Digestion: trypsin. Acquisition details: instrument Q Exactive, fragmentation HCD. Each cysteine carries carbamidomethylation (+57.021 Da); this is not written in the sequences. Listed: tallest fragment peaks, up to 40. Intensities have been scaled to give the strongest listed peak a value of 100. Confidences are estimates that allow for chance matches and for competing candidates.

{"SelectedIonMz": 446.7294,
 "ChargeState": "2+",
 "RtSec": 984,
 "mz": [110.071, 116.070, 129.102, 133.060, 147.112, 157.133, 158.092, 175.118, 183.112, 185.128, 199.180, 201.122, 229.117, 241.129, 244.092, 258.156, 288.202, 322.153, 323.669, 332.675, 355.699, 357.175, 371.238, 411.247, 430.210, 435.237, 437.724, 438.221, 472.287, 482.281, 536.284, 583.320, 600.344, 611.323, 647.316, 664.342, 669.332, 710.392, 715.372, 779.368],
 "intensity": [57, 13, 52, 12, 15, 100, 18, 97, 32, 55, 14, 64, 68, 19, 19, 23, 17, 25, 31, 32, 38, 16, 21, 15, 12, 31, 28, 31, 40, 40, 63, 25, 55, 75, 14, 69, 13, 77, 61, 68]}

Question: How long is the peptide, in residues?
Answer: Peptide length = 7 residues.

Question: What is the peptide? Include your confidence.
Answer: LDQTIM[+15.9949]R (0.99)

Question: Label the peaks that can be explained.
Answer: y(1) (175.118), y(5) (664.342), y(6) (779.368), b(2) (229.117), a(2) (201.122), y(4) (536.284), y(6)-64 (715.372), y(5)-64 (600.344), y(4)-64 (472.287), y(5)(2+) (332.675), p-17(2+) (438.221), y(5)-18(2+) (323.669), y(3) (435.237), p-18(2+) (437.724), y(2) (322.153), y(2)-64 (258.156), y(3)-64 (371.238), int DQ (244.092), y(1)-17 (158.092), b(3) (357.175), y(5)-17 (647.316)

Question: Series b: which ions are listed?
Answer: b2 and b3.

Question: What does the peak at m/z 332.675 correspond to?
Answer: The annotation at m/z 332.675 is y(5)(2+), which stands for the last 5 residues (QTIMR), charge 2+.

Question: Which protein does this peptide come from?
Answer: SWI/SNF-related matrix-associated actin-dependent regulator of chromatin subfamily D member 1 (SMARCD1, Q96GM5), residues 157 to 163 (shared; other genes: 1).